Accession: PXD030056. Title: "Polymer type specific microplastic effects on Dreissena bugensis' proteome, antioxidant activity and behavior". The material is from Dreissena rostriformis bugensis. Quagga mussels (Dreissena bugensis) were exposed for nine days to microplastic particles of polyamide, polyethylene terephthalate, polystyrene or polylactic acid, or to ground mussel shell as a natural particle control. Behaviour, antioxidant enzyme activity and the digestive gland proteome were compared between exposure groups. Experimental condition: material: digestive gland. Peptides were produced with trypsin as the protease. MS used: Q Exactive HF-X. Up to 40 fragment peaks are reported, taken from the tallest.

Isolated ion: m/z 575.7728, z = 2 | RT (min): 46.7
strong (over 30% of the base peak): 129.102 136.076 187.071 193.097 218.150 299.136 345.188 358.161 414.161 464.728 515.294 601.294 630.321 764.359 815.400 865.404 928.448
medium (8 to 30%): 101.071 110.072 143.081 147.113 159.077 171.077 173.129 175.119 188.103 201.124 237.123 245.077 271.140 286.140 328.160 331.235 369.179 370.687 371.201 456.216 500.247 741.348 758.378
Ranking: {"DAVTYTEHSK": 0.99}
Formula: C49H75N13O19; Monoisotopic mass: 1149.5302 Da; Precursor error: +0.7 ppm; Explained intensity: 32%; Bond coverage: 7 of 9; Observed mass: 1149.531 Da; Order not shown by the fragments: D1-A2, H8-S9
Ion assignments:
110.072 → imm(H)
129.102 → y1-H2O
136.076 → imm(Y)
147.113 → y1
159.077 → a2
187.071 → b2
286.140 → b3
369.179 → b4-H2O
371.201 → y3
500.247 → y4
601.294 → y5
764.359 → y6
865.404 → y7